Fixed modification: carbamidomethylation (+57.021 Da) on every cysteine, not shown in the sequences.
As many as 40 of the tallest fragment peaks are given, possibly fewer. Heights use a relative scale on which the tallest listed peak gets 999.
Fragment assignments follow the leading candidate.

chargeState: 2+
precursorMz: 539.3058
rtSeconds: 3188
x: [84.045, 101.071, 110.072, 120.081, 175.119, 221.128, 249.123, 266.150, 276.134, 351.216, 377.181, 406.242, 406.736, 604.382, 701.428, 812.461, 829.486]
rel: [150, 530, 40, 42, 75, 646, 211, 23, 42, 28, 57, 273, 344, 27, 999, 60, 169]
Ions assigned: y1+ +R = 175.119, y5+ = 604.382, y6+ +P = 701.428, y6++ = 351.216, y7+ +Q = 829.486, b2+ +TF = 249.123, b3+ +Q = 377.181, y7-NH3+ = 812.461, y7-H2O++ = 406.242, y7-NH3++ = 406.736, a2+ = 221.128, int. FQ = 276.134, Q-NH3 immonium = 84.045, Q immonium = 101.071, F immonium = 120.081
Candidates: {"TFQPSTIKR": "99%"}
Precursor mass error: -0.7 ppm; Explained intensity: 98%; Backbone bonds with an ion: 4 of 8; From protein: Large ribosomal subunit protein bL34 (rpmH, P0A161); Residues: 4-12; Protein's organism: Pseudomonas putida; Neutral mass: 1076.597 Da

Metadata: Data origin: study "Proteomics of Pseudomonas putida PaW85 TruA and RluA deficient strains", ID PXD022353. This sample is of Pseudomonas putida KT2440 origin. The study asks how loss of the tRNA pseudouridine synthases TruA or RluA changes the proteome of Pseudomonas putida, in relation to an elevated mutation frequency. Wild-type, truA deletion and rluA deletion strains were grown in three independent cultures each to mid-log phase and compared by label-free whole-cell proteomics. Conditions of this sample: strain: PaW85 (KT2440 isogenic); material: whole cells; genotype: wild type; medium: M9 glucose + casamino acids; time: mid-log phase. The peptides come from proteins digested with trypsin. Spectra from LTQ Orbitrap XL.